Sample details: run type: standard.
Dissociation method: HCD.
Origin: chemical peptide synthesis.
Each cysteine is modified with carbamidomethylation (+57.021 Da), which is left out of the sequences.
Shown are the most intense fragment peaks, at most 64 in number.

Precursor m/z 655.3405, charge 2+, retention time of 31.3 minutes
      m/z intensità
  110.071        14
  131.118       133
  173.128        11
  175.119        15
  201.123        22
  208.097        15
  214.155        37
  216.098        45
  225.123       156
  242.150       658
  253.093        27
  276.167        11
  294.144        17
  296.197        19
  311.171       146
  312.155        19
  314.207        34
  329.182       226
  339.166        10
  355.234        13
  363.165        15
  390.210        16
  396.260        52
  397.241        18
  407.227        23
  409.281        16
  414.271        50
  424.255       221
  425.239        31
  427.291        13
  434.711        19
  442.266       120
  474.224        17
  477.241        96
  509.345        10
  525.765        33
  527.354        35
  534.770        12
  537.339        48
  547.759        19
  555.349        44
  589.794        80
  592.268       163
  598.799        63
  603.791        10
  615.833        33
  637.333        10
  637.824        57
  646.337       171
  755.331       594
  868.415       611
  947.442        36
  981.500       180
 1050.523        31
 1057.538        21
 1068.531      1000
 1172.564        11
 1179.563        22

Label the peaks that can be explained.
175.12 = y1, 276.17 = y2, 390.21 = y3, 477.24 = y4, 592.27 = y5, 755.33 = y6, 868.42 = y7, 434.71 = y7++, 981.50 = y8, 1068.53 = y9, 534.77 = y9++, 598.80 = y10++, 242.15 = b2, 329.18 = b3, 442.27 = b4, 555.35 = b5, 1050.52 = y9-H2O, 525.77 = y9-H2O++, 1179.56 = y10-NH3, 589.79 = y10-H2O++, 225.12 = b2-NH3, 311.17 = b3-H2O, 312.16 = b3-NH3, 424.26 = b4-H2O, 425.24 = b4-NH3, 537.34 = b5-H2O, 214.16 = a2, 414.27 = a4, 527.35 = a5, 646.34 = p-H2O++, 173.13 = internal SI-CO, 201.12 = internal SI, 216.10 = internal QS, 296.20 = internal SII-H2O, 314.21 = internal SII

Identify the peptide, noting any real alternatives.
- LQSIIYDSNTR - 99%

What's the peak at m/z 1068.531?
The identity of the m/z 1068.531 peak is y9: the last 9 residues (SIIYDSNTR), charge 1+.